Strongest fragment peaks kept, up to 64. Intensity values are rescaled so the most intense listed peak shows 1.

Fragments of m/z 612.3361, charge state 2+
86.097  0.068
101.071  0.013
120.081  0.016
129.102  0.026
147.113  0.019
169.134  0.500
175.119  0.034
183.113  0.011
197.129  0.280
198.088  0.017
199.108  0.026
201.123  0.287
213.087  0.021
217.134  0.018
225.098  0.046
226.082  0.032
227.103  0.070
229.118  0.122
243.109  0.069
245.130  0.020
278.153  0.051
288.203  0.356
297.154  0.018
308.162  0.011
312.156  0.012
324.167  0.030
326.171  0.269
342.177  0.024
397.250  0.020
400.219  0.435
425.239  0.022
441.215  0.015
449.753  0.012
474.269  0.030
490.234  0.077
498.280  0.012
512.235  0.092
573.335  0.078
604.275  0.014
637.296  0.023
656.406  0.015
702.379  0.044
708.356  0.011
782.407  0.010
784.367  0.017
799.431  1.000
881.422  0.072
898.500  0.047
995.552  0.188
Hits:
1. DLPVPEVADIR	99%
Modifications: none
Calculated mass: 1222.6558 Da
Error: +1.5 ppm
Bonds covered: 8 of 10
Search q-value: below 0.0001
From protein: Proline--tRNA ligase (proS, Q7N8M7)
Residues: 378-388
Identified fragments: y1 175.119; y2 288.203; y4 474.269; y5 573.335; y6 702.379; y7 799.431; y7++ 400.219; y8 898.500; y8++ 449.753; y9 995.552; y9++ 498.280; b2 229.118; b3 326.171; b4 425.239; y7-NH3 782.407; b3-H2O 308.162; a2 201.123; a4 397.250; internal-PV-CO 169.134; internal-PV 197.129; internal-PE-CO 199.108; internal-PE 227.103; internal-PEVAD 512.235; imm(L/I) 86.097

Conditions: Sample from Photorhabdus laumondii. Proteins were subjected to digestion with trypsin. What were the spectra measured on? Q Exactive.